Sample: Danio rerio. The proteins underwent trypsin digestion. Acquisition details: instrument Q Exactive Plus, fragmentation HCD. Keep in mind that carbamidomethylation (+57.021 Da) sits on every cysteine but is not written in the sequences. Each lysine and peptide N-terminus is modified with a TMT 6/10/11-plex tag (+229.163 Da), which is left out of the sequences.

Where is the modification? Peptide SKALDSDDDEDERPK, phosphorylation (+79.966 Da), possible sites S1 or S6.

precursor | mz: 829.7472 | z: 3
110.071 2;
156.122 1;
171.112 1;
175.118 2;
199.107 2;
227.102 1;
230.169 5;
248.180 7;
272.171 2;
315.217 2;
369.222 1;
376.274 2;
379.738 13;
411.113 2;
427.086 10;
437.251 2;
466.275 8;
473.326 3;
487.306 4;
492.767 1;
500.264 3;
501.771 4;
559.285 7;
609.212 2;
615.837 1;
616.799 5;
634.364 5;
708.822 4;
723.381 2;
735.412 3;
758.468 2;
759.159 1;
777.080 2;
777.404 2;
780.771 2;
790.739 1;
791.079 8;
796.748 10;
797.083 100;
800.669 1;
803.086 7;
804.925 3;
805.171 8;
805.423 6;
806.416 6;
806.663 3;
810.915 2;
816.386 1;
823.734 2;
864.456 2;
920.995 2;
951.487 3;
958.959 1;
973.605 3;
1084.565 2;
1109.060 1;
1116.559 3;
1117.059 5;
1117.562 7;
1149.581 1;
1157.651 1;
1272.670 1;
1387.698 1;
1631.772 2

The modification lies on S6, hence SKALDS(ph)DDDEDERPK. For b5^2 at 487.306 and b5 at 973.605, S6 gives a match and placement on S1 gives none.

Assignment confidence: very high, 99%
What each peak is: parent-H3PO4^3 at 797.083, y4^2 at 379.738, y7 at 1117.562, y7^2 at 559.285, y8^2 at 616.799, whole tag at 230.169, y6^2 at 501.771, b5^2 at 487.306, y10-H3PO4^2 at 708.822, b5 at 973.605, y2 at 473.326, y3^2 at 315.217, y4 at 758.468, b11-H3PO4 at 1631.772, parent-H2O^3 at 823.734, y1 at 376.274, y5^2 at 437.251, b8-H3PO4 at 1272.670, b11-H3PO4^2 at 816.386, b7-H3PO4 at 1157.651, b13-H3PO4^2 at 958.959, b9-H3PO4 at 1387.698, y6-H2O^2 at 492.767